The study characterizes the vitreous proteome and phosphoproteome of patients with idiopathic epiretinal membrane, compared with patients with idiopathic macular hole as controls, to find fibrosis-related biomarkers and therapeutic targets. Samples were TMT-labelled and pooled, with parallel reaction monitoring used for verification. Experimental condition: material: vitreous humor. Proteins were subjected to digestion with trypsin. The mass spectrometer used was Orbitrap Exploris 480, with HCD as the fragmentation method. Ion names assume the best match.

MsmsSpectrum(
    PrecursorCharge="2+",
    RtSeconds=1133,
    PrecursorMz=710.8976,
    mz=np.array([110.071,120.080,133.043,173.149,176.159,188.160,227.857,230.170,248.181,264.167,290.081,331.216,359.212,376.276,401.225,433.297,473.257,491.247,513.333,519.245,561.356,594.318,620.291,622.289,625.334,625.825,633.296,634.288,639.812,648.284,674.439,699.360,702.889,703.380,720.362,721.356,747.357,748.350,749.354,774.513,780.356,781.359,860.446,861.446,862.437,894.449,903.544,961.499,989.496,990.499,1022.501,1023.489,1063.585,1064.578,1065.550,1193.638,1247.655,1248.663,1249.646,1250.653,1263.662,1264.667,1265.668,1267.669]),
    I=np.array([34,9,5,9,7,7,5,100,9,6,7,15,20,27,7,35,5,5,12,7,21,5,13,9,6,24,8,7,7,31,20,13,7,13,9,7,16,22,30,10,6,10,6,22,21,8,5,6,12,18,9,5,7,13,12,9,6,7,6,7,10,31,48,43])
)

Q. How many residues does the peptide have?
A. Residues: 8.

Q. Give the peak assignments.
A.
| m/z | ion |
|---|---|
| 376.276 | y1 +K(tmt) |
| 433.297 | y2 +G |
| 561.356 | y3 +Q |
| 674.439 | y4 +L |
| 359.212 | b1 +(tmt)-E |
| 519.245 | b2 +C(cam) |
| 648.284 | b3 +E |
| 747.357 | b4 +V |
| 860.446 | b5 +L |
| 331.216 | a1 |
| 491.247 | a2 |
| 620.291 | a3 |
| 133.043 | imm C(cam) |
| 230.170 | tag ion |

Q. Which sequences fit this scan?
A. (tmt)-EC(cam)EVLQGK(tmt) (99%)